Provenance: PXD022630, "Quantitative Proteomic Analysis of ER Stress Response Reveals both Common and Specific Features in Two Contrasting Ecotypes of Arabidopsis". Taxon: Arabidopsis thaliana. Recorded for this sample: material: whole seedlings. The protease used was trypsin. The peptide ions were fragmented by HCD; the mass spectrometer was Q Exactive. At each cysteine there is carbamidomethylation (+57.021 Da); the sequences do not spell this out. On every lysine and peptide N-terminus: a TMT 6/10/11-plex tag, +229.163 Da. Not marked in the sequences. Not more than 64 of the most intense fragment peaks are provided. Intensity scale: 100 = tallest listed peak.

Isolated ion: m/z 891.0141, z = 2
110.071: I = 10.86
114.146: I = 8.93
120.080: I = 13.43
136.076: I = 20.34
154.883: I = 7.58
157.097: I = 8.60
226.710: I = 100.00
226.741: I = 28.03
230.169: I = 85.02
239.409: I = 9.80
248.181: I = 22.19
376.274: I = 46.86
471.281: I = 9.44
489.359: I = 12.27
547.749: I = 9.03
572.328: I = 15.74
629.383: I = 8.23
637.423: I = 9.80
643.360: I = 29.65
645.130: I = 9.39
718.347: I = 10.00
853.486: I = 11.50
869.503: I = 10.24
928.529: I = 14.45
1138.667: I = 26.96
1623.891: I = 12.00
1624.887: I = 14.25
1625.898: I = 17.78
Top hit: GPSTAPIYEFLK
Est. probability: 0.99
Modified residues: only the fixed ones | Formula: C79[13C]8H135N15[15N]2O22 | Cleavages seen: 6 of 11 | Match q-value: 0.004 | Observed mass: 1780.014 Da
Identified fragments: 120.080 -> immonium F; 136.076 -> immonium Y; 230.169 -> intact tag; 376.274 -> y_1; 471.281 -> b_3; 489.359 -> y_2; 572.328 -> b_4; 643.360 -> b_5; 853.486 -> b_7; 928.529 -> y_5; 1138.667 -> y_7